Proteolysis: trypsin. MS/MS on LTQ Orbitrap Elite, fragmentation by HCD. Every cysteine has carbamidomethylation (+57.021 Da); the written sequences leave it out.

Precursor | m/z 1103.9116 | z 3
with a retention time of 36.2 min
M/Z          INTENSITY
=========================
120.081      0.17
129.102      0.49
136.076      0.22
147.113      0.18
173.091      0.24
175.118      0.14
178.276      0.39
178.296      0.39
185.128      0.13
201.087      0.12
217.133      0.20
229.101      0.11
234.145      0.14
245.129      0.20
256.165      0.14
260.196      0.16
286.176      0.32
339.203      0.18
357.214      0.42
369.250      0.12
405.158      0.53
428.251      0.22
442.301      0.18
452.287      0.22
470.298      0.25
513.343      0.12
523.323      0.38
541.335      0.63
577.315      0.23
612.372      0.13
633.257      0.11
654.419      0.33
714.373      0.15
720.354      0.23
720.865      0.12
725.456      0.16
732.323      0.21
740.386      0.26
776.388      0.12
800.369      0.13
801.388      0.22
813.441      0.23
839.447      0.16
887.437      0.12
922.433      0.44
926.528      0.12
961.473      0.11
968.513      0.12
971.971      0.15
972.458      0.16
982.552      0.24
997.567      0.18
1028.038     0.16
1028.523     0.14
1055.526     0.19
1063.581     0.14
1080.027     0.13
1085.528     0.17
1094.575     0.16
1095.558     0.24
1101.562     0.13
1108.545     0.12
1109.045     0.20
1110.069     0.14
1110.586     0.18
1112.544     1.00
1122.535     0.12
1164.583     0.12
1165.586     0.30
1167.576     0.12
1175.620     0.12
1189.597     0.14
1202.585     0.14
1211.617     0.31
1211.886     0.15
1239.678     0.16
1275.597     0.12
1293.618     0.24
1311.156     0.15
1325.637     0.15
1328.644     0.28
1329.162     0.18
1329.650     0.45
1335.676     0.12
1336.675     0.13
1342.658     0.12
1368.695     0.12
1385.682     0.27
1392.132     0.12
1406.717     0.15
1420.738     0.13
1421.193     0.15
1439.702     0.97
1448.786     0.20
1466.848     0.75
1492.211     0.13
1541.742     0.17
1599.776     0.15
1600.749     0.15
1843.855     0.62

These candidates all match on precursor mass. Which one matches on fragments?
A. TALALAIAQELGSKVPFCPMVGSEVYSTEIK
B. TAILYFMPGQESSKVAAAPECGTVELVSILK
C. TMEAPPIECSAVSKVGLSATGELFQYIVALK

A fits best. Matched b and y ions: 27 for A, 5 for B and 4 for C.

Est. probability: 0.99
Annotated peaks:
ion	m/z
y10+	1112.544
y13+	1439.702
b15+	1466.848
b6+	541.335
y16+	1843.855
internal PFC	405.158
y1-H2O+	129.102
y16++	922.433
b4+	357.214
b6-H2O+	523.323
b7+	654.419
b3+	286.176
y11+	1211.617
y24++	1328.644
y6+	740.386
b5+	470.298
b2+	173.091
b10+	982.552
y13++	720.354
y5+	577.315
immonium Y	136.076
b5-H2O+	452.287
internal PFCPMV	732.323
internal PF-CO	217.133
internal PF	245.129
y9+	1055.526
b4-H2O+	339.203
a5+	442.301
y1+	147.113
immonium F	120.081
b8+	725.456
y7+	839.447
b13+	1239.678
y2+	260.196
y12-NH3+	1325.637
y17++	971.971
internal ALA	256.165
y14++	800.369
internal AL	185.128
y12+	1342.658
y21++	1164.583
a6+	513.343
internal ALAL	369.250
internal PM	229.101